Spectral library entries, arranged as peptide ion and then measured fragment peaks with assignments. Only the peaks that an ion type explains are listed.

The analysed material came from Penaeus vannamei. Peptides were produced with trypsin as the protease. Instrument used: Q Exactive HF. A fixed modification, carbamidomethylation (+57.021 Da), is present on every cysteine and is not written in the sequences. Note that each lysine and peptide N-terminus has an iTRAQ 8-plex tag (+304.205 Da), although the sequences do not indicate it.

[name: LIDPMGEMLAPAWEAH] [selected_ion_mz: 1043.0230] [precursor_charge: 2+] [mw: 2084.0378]
110.071 ... 31 (immonium H)
156.076 ... 84 (y(1))
159.091 ... 17 (immonium W)
169.097 ... 13 (internal AP)
209.102 ... 8 (y(2)-H2O)
227.115 ... 43 (y(2))
338.145 ... 9 (y(3)-H2O)
355.176 ... 8 (internal PAW)
356.155 ... 14 (y(3))
387.165 ... 8 (internal AWE)
390.298 ... 9 (a(1))
415.164 ... 9 (internal PMGE)
418.294 ... 64 (b(1))
484.217 ... 20 (internal PAWE)
531.377 ... 26 (b(2))
542.235 ... 11 (y(4))
555.253 ... 19 (internal PAWEA)
646.405 ... 100 (b(3))
710.324 ... 43 (y(6))
781.360 ... 9 (y(7))
1060.558 ... 21 (b(7))
1191.598 ... 18 (b(8))
1304.677 ... 12 (b(9))
1375.729 ... 15 (b(10))
Confidence: high, 99%